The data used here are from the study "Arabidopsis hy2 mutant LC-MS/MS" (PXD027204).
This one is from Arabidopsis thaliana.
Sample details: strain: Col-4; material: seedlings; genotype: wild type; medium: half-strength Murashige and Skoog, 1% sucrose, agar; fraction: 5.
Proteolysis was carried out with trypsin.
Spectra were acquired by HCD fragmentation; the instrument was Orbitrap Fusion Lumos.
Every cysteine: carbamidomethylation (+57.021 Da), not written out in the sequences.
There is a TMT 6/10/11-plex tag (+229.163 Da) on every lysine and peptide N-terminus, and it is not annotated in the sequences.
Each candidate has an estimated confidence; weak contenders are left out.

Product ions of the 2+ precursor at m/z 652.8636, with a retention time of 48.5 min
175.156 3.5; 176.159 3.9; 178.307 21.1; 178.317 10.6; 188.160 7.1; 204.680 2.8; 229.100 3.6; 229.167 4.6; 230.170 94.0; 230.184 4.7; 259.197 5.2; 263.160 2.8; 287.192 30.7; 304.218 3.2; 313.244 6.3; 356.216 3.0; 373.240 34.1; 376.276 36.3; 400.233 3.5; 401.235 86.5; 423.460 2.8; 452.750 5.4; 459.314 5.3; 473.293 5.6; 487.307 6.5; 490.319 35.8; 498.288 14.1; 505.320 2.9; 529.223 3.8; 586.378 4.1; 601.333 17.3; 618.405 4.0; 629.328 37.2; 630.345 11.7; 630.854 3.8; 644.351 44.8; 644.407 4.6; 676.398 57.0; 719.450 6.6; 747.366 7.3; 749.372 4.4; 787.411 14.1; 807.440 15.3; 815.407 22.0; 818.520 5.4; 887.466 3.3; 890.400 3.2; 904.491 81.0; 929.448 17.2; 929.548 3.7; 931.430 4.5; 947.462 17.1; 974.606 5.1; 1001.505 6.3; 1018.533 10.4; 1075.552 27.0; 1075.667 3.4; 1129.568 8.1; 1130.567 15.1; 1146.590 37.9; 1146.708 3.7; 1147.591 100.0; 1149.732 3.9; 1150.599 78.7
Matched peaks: 376.276 -> y1 +K, 490.319 -> y2 +N, 676.398 -> y3 +W, 807.440 -> y4 +M, 904.491 -> y5 +P, 452.750 -> y5²⁺, 1018.533 -> y6 +N, 287.192 -> b1 +G, 401.235 -> b2 +N, 498.288 -> b3 +P, 629.328 -> b4 +M, 815.407 -> b5 +W, 929.448 -> b6 +N, 473.293 -> y2-NH3, 887.466 -> y5-NH3, 1001.505 -> y6-NH3, 259.197 -> a1, 373.240 -> a2, 601.333 -> a4, 787.411 -> a5, 644.351 -> prec-NH3²⁺, 229.100 -> int PM, 529.223 -> int NPMW, 230.170 -> cleaved tag
Peptide: GNPMWNK
Assignment confidence: 99%
Molecular formula: C53[13C]8H95N13[15N]2O14S
Calculated mass: 1303.7113 Da
Mass error: +1.1 ppm
Matched intensity: 60%
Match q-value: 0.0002
Measured neutral mass: 1303.713 Da
Order not shown by the fragments: none
Probably co-isolated: TGVVTIEK, charge 2, m/z 652.91; its peaks: 487.307 -> b3, 505.320 -> y2, 586.378 -> b4, 618.405 -> y3, 719.450 -> y4, 818.520 -> y5, 929.548 -> b7, 974.606 -> y7